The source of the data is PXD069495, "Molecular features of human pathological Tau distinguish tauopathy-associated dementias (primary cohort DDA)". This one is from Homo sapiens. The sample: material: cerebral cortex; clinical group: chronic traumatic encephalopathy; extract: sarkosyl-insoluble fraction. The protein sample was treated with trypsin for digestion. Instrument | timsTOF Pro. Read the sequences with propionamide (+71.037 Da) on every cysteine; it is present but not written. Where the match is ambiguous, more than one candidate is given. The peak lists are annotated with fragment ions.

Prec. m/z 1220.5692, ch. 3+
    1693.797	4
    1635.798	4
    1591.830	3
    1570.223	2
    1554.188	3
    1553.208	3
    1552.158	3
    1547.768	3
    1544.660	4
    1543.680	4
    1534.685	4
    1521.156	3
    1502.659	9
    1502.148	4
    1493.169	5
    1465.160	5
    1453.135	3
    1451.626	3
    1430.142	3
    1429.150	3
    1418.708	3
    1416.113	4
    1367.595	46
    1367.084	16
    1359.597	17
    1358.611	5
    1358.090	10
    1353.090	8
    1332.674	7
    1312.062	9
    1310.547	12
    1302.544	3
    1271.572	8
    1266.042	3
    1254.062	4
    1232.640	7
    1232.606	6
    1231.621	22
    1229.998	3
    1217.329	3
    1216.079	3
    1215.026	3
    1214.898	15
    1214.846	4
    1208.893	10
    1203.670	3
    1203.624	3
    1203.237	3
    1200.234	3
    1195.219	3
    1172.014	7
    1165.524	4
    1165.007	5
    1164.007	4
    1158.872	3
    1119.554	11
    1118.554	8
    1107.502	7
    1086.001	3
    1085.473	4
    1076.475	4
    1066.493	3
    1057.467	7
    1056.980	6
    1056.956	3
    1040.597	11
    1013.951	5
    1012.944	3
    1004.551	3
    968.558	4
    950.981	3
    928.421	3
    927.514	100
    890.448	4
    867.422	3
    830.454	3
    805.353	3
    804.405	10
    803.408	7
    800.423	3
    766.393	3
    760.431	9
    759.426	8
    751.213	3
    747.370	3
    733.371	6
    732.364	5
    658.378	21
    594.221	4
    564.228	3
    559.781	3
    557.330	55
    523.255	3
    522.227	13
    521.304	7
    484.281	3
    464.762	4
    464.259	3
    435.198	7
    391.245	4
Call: unknown
Precursor neutral mass: 3658.686 Da